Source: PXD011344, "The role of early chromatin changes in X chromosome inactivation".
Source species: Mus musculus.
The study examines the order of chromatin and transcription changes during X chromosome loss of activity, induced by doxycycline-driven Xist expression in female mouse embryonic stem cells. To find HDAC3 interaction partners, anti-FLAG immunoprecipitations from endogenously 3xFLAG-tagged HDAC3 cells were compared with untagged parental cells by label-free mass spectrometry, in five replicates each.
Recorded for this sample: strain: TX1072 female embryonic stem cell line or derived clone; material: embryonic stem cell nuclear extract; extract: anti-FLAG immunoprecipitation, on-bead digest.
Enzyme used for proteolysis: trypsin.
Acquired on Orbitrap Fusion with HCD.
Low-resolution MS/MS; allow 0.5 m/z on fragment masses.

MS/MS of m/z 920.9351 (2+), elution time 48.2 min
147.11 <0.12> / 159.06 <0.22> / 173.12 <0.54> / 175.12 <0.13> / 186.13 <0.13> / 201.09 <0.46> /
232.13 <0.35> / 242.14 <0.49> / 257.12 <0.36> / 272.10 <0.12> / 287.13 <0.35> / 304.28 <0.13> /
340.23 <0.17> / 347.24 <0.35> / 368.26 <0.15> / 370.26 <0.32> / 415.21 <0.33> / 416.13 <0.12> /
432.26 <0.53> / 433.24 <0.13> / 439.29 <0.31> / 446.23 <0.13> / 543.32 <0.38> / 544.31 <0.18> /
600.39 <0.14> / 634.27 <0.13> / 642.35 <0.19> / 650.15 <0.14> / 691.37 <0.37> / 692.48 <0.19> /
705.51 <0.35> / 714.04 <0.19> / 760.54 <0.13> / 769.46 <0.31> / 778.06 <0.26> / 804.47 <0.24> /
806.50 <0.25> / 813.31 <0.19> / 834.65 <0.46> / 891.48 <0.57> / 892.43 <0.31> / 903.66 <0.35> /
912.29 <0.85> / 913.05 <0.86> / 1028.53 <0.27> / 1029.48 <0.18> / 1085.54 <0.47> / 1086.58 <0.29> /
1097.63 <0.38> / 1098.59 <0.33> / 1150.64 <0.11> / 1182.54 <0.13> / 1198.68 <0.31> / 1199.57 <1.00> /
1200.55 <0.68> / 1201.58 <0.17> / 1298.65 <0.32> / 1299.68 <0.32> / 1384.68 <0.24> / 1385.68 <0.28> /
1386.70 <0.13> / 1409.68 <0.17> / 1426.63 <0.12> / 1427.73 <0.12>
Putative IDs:
- [+42.0106]-MLQQVNGHSLGSDAEGR, 99%
Modifications: acetylation on the N-terminus | Calculated monoisotopic mass: 1839.8534 Da | Mass error: +1.2 ppm | Organism: Mus musculus
Marked peaks: 175.12 (y1), 232.13 (y2), 287.13 (b2), 415.21 (b3), 416.13 (b3 13C), 432.26 (y4), 433.24 (y4 13C), 446.23 (y9 2+), 543.32 (b4), 544.31 (b4 13C), 600.39 (y12 2+), 634.27 (y6), 642.35 (b5), 650.15 (y13 2+), 691.37 (y7), 692.48 (y7 13C), 705.51 (b13 2+), 714.04 (y14 2+), 778.06 (y15 2+), 804.47 (y8), 813.31 (b7), 834.65 (y16 2+), 891.48 (y9), 892.43 (y9 13C), 912.29 (p-H2O 2+), 1028.53 (y10), 1029.48 (y10 13C), 1085.54 (y11), 1086.58 (y11 13C), 1150.64 (b10), 1182.54 (y12-NH3), 1199.57 (y12), 1200.55 (y12 13C), 1298.65 (y13), 1299.68 (y13 13C), 1409.68 (b13), 1426.63 (y14), 1427.73 (y14 13C)